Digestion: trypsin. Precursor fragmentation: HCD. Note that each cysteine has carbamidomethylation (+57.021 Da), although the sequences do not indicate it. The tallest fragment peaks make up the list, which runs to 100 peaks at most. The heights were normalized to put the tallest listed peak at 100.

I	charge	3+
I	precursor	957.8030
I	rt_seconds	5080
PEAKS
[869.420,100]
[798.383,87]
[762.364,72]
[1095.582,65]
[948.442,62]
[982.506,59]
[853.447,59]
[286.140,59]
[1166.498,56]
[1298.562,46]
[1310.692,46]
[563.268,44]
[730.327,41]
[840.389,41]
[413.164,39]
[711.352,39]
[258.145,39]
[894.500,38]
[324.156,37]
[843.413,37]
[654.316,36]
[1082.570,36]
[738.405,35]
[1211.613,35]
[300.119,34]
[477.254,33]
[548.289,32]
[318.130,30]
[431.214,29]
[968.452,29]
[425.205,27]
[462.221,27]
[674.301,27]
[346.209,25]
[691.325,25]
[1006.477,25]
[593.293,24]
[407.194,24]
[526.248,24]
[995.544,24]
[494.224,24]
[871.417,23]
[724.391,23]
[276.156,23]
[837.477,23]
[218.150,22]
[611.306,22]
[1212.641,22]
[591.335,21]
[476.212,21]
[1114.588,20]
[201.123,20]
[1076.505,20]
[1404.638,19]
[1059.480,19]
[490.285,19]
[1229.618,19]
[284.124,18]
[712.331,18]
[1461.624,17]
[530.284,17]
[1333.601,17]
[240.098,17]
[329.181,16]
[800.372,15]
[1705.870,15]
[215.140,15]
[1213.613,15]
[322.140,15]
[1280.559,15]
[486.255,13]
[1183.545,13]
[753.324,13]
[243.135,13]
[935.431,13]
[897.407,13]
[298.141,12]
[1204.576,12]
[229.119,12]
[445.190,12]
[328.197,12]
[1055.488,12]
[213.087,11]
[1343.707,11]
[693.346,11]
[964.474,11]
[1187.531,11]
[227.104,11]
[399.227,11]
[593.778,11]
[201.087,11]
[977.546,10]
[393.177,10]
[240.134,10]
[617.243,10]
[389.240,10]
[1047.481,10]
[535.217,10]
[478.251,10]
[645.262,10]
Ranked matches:
1. DGILSDEIYCPPETSVLLASYAMQAK: firm
PTMs: only the fixed ones
Molecular formula: C126H199N29O43S2
Calculated mass: 2870.3718 Da
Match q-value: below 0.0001
Measured neutral mass: 2870.387 Da
Stretches of unproven order: D1-I3, D6-E7, P11-V16, A25-K26
Peak identities: 201.123 y2-17, 218.150 y2, 258.145 a3, 286.140 b3, 300.119 internal ETS-18, 318.130 internal ETS, 322.140 internal ASY, 324.156 internal PPE, 328.197 y3-18, 329.181 y3-17, 346.209 y3, 393.177 internal ASYA, 399.227 b4, 425.205 internal PPET, 477.254 y4, 486.255 b5, 548.289 y5, 611.306 internal PPETSV, 711.352 y6, 730.327 b7, 798.383 y7, 843.413 b8, 853.447 y16^2, 869.420 y8, 982.506 y9, 1006.477 b9, 1095.582 y10, 1166.498 b10, 1705.870 y16
Another precursor seems to contribute: DPAEIQWGASGADYVVESTGVFTTIEK, charge 3, m/z 957.47; its peaks: 213.087 b2, 276.156 y2, 284.124 b3, 389.240 y3, 490.285 y4, 526.248 b5, 591.335 y5, 738.405 y6, 837.477 y7, 840.389 b7, 894.500 y8, 897.407 b8, 968.452 b9, 995.544 y9, 1055.488 b10, 1082.570 y10, 1183.545 b12, 1211.613 y11, 1298.562 b13, 1310.692 y12, 1461.624 b14